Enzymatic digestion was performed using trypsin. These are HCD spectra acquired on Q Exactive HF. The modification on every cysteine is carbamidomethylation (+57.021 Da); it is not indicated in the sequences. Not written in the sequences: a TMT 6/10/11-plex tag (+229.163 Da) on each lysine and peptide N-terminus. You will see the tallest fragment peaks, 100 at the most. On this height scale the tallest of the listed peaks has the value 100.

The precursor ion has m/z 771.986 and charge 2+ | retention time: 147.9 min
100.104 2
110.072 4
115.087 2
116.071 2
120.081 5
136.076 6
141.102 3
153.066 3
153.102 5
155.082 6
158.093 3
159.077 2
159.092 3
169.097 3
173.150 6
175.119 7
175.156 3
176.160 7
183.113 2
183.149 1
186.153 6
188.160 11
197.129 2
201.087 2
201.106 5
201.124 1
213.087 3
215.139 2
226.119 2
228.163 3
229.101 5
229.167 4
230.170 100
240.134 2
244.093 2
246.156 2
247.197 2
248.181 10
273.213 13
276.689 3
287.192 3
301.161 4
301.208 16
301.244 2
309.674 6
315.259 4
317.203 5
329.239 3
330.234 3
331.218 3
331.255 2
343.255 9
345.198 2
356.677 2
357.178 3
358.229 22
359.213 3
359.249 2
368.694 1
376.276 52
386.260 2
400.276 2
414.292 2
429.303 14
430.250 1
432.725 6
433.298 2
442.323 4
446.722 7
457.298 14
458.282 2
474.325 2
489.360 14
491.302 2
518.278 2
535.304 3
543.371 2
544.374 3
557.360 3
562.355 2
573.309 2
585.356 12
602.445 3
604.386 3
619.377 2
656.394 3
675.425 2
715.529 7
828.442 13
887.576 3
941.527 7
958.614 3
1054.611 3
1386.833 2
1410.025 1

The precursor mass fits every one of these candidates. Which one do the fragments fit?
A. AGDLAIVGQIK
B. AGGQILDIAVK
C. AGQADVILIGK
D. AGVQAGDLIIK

D

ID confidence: 0.99
Peak assignments: y1+ 376.276; y2+ 489.360; y3+ 602.445; y4+ 715.529; y6+ 887.576; y7+ 958.614; b1+ 301.208; b2+ 358.229; b3+ 457.298; b4+ 585.356; b5+ 656.394; b7+ 828.442; b8+ 941.527; b9+ 1054.611; y1-NH3+ 359.249; a1+ 273.213; a2+ 330.234; a3+ 429.303; a4+ 557.360; internal AGD 244.093; internal AGDL 357.178; intact tag 230.170